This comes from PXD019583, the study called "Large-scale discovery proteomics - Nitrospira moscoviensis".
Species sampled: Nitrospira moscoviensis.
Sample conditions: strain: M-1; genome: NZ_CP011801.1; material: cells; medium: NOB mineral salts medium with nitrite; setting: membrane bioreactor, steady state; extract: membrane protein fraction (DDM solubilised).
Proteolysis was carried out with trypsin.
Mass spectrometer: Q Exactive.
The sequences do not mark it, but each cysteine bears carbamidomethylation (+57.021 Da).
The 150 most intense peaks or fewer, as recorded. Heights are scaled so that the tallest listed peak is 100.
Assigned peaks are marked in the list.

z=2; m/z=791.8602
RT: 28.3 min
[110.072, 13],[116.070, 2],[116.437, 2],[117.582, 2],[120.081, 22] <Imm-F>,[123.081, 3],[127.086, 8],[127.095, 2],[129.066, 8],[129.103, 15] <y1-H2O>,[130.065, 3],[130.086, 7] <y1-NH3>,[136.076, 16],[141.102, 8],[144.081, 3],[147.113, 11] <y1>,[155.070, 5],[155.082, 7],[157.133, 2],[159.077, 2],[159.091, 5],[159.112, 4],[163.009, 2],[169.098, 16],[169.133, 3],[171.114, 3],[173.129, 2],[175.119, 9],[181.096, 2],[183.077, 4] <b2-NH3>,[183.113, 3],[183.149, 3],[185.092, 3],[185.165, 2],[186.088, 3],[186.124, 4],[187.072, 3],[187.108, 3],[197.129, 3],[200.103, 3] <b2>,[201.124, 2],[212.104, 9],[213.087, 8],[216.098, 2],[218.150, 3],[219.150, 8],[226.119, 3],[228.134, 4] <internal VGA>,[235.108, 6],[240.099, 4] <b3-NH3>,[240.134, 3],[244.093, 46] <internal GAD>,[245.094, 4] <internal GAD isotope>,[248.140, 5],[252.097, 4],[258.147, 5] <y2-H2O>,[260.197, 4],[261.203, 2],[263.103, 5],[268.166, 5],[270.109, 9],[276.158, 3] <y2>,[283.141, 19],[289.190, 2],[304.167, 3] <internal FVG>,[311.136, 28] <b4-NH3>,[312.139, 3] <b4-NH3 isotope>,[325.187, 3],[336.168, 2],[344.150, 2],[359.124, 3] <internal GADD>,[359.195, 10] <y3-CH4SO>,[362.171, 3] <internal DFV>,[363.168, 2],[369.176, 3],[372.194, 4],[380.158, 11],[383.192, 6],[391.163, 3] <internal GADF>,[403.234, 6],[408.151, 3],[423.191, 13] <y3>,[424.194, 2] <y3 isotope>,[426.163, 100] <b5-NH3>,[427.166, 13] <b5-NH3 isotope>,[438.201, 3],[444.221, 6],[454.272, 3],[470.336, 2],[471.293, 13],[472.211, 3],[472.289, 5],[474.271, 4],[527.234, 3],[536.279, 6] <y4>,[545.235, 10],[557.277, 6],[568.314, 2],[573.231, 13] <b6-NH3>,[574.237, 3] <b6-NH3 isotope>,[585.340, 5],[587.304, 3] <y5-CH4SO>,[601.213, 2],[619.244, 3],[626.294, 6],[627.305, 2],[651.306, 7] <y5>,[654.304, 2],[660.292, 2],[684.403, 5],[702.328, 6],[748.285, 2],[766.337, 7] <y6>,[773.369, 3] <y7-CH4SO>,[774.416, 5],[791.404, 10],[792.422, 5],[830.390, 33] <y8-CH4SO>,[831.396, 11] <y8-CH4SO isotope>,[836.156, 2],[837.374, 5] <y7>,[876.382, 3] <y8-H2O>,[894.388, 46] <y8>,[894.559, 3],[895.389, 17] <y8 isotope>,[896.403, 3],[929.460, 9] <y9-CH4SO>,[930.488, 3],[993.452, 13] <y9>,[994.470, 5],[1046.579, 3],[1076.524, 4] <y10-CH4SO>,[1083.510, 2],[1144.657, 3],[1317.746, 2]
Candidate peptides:
1. QAGADFVGADDLM(+15.99)EK, probability 0.99
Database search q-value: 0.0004; Species: Nitrospira moscoviensis; Neutral mass: 1581.706 Da